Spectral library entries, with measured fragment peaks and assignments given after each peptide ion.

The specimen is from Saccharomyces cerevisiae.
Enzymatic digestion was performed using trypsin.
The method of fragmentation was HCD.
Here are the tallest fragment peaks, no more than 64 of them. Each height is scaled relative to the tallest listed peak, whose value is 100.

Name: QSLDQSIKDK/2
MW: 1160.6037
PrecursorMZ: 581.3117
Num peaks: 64
101.0715 12 a1
102.0553 33
110.0717 58
120.0814 10
129.1028 33 y1-H2O
130.0659 19
130.0869 16 y1-NH3
132.0824 5
136.0769 10
147.1133 27 y1
156.0773 7
175.1198 8
187.0883 8
187.1442 5
198.0893 6 b2-H2O
216.0996 9 b2
244.0942 9
244.1300 6 y2-H2O
245.0768 7
262.1418 31 y2
269.1399 10
270.1238 35
280.1099 7
287.1518 9
297.1367 14
298.1172 19
334.7099 5
354.2186 5
357.0685 5
359.1202 5
373.1727 10
390.2400 7 y3
391.1842 7
394.2367 6
403.2406 12
426.1911 6 b4-H2O
427.1617 6
449.2162 7
467.2312 10
488.1999 8
495.2186 8
505.2275 24
510.2030 5
527.2289 6
528.2201 7
564.2584 5
571.3580 7
572.3071 15 precursor-H2O++
572.7825 34
573.2723 22
590.3536 7 y5
618.3101 21
619.3216 7
668.4109 100
719.3592 28
754.3627 10 b7-H2O
805.4735 7
830.3949 12
833.4370 7 y7
848.4017 30
946.5342 6 y8
998.4283 6
999.4528 5
1034.4851 7
How sure: secure, 99%

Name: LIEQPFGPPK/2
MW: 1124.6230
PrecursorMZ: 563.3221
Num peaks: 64
101.0717 6 immonium Q
102.0555 8 immonium E
110.0723 6
120.0812 60 immonium F
129.0665 5
129.0908 3
129.1026 23 y1-H2O
130.0655 4
130.0872 6 y1-NH3
133.0862 10
136.0763 19
147.1133 10 y1
155.0822 5 internal GP
157.1343 3
159.0926 4
172.0725 12
173.1294 6
175.1194 14
177.1140 4
189.0875 4
193.0979 9
199.1814 100 a2
200.1048 3
201.1257 3
215.1393 4 internal IE-CO
217.0833 4
227.1767 31 b2
233.1661 33
240.0989 6 internal EQ-H2O
243.1354 5 internal IE
244.1673 7 y2
246.1847 3
258.1110 4 internal EQ
261.1609 11
263.1057 3
274.1198 8
280.1309 3
285.1575 4
286.1448 3
288.2041 6
302.1526 3 internal PFG
320.1258 6
321.6869 3 y6++
337.1533 3
341.2202 29 y3
356.2140 4 b3
387.2732 7
398.2415 25 y4
399.2389 4
545.3073 7 y5
624.3462 4
642.3622 56 y6
665.3666 14
752.4114 6
753.3990 16 y7-NH3
770.4254 7 y7
776.3992 5
793.4238 12
862.4703 4
864.4594 43 b8-H2O
881.4587 7 y8-H2O
899.4657 37 y8
977.5533 6
1012.5572 6 y9
How sure: secure, 99%